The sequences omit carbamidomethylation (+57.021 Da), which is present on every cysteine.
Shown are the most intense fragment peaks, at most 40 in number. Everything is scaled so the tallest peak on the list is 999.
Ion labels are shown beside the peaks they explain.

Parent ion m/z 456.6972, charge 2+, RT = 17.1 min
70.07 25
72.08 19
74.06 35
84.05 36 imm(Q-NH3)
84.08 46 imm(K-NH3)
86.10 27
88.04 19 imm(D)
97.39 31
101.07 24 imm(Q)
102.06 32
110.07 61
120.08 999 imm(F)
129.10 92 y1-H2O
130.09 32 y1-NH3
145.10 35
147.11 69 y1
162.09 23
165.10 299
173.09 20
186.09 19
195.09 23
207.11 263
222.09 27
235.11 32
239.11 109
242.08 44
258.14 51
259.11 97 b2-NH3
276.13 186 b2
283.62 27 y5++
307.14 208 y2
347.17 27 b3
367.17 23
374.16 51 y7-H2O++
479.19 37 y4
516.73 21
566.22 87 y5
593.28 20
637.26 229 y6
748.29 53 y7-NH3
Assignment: FQASGDCK (confident)
Elemental formula: C37H57N11O14S | Calculated mass: 911.3807 Da | Mass error: -1.0 ppm | Bonds covered: 5 of 7 | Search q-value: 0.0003 | Protein: Catalase (PLOB_00046201, A0ABN8PNA4) | Organism: Porites lobata

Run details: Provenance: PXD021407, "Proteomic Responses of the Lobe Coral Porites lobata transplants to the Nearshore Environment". Taxon: Porites lobata. Coral host S9 fraction in 6 M urea, centrifuged to remove zooxanthellae; reduced, alkylated, trypsin-digested; nanoLC C18 (5-35% acetonitrile, 90 min) on Q Exactive, top-20 DDA, triplicate injections, QC every 5th injection. Experimental condition: material: coral fragment; extract: host S9 post-mitochondrial protein fraction, tryptic digest. For digestion, trypsin was used. Fragmentation was carried out by HCD, with Q Exactive as the instrument.